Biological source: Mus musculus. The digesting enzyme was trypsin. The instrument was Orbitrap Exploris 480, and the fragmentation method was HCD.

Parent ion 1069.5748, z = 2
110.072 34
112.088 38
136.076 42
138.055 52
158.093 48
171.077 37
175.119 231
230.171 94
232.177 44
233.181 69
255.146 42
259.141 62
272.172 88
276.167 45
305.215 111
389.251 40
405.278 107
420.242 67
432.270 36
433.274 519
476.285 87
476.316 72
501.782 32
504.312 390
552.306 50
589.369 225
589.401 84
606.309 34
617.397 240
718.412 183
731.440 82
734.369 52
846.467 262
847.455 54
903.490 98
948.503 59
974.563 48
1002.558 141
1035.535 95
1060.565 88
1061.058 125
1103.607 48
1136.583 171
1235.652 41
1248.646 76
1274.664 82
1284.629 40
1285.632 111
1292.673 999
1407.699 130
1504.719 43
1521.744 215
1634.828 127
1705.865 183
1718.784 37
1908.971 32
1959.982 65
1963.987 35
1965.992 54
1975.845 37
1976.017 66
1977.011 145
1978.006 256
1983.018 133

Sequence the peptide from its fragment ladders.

Precursor (2+) at m/z 1069.5748: neutral mass 2137.135 Da.

y ladder from the C-terminus, baseline water + proton = 19.018:
y1 175.119: +156.101 = R
y2 276.167: +101.048 = T
y3 389.251: +113.084 = L/I
y4 476.285: +87.034 = S
y5 589.369: +113.084 = L/I
y6 718.412: +129.043 = E
y7 847.455: +129.043 = E
y8 948.503: +101.048 = T
y9 1035.535: +87.032 = S
y10 1136.583: +101.048 = T
y11 1235.652: +99.069 = V
y12 1292.673: +57.021 = G
y13 1407.699: +115.026 = D
y14 1521.744: +114.045 = N
y15 1634.828: +113.084 = L/I
y16 1705.865: +71.037 = A
Remainder from the last y ion to MH+: 432.28 = Q with the terminal +304.21

b ladder from the N-terminus, baseline proton = 1.007:
b1 433.274: +432.267 = Q with the terminal +304.21
b2 504.312: +71.038 = A
b3 617.397: +113.085 = L/I
b4 731.440: +114.043 = N
b5 846.467: +115.027 = D
b6 903.490: +57.023 = G
b7 1002.558: +99.068 = V
b8 1103.607: +101.049 = T

The sequence assigned to this spectrum is [+304.2071]-QAINDGVTSTEELSITR, and its computed mass is 2137.119 Da. The steps do not tell L from I, so the letters chosen there are not shown by the ladders.

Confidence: confident
Fragment annotation: 175.119 y1, 276.167 y2, 389.251 y3, 476.285 y4, 589.369 y5, 718.412 y6, 847.455 y7, 948.503 y8, 1035.535 y9, 1136.583 y10, 1235.652 y11, 1292.673 y12, 1407.699 y13, 1521.744 y14, 1634.828 y15, 1705.865 y16, 433.274 b1, 504.312 b2, 617.397 b3, 731.440 b4, 846.467 b5, 903.490 b6, 1002.558 b7, 1103.607 b8, 158.093 y1-NH3, 259.141 y2-NH3, 1504.719 y14-NH3, 1274.664 b10-NH3, 405.278 a1, 476.316 a2, 589.401 a3, 974.563 a7, 1060.565 precursor-H2O(2+), 1061.058 precursor-NH3(2+), 112.088 immonium R-NH3, 305.215 intact tag